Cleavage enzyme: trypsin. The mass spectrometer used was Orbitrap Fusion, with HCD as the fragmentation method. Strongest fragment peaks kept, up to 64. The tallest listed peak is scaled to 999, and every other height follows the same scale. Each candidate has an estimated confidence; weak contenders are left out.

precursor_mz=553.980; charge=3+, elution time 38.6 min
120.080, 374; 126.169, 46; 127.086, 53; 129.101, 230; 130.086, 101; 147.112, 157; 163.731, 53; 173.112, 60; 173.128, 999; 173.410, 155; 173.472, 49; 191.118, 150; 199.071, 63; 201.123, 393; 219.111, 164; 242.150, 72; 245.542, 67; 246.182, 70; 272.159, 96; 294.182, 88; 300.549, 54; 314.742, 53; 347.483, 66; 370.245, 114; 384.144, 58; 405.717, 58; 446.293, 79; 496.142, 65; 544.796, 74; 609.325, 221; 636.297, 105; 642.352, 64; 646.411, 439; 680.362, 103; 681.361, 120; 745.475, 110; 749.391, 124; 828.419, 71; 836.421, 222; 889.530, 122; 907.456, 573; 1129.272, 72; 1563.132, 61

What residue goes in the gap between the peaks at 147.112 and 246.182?
The gap equals 99.070 and corresponds to valine (V), which has a residue mass of 99.068.

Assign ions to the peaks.
y1	147.11
y2	246.18
y4	446.29
y6	646.41
y7	745.48
y9	889.53
b3	370.25
b6	642.35
b8	828.42
y1-H2O	129.10
y1-NH3	130.09
y11-NH3^2	544.80
b2-H2O^2	120.08

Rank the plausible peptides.
KQLGQSEGSVSLSLVK (firm, 99%)

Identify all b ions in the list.
b3, b6 and b8.

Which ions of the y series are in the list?
y1, y2, y4, y6, y7 and y9.